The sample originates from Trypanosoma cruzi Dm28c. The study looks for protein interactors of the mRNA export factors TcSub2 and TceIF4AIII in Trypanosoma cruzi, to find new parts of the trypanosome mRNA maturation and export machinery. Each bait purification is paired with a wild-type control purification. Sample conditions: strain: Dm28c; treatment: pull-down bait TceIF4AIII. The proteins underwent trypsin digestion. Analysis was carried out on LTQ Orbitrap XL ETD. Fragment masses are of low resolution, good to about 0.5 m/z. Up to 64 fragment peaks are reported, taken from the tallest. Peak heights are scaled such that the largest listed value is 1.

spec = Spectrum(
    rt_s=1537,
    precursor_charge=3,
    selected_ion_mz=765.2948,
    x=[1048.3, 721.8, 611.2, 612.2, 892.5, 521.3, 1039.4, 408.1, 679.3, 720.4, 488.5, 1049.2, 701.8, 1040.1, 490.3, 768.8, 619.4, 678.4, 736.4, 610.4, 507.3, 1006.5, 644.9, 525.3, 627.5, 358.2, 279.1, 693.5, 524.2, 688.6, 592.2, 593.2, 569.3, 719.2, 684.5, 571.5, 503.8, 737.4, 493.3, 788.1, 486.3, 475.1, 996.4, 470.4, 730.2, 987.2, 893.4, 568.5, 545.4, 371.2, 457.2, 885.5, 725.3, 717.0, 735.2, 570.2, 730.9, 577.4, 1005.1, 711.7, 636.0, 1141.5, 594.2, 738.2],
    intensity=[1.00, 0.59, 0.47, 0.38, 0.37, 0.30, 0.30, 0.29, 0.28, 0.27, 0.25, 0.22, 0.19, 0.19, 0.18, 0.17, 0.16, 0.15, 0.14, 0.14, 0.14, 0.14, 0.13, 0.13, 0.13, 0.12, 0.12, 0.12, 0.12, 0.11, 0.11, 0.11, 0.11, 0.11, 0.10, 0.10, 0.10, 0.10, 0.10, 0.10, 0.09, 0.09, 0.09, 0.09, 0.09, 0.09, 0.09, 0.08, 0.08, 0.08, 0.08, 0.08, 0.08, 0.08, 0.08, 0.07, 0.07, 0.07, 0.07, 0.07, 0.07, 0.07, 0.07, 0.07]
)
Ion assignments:
y(4): 490.3
y(5): 619.4
y(6): 720.4
y(8): 892.5
y(9): 1006.5
y(9)++: 503.8
y(10)++: 577.4
y(18)++: 1048.3
b(9)++: 507.3
b(10): 1141.5
b(10)++: 571.5
b(11)++: 644.9
b(12)++: 701.8
b(14)++: 788.1
y(10)-H2O++: 568.5
b(11)-H2O++: 636.0
y(8) isotope: 893.4
Hits:
1) AQSDDDHEDQFNGDTEGEER (confidence 0.99)
Chemical formula: C89H128N28O44
Mass error: -0.6 ppm
Explained intensity: 32%
Backbone bonds with an ion: 8 of 19
From protein: Bms1-type G domain-containing protein (TCDM_07080, V5DBA6)
Location: 567-586
Protein's organism: Trypanosoma cruzi
Precursor neutral mass: 2292.863 Da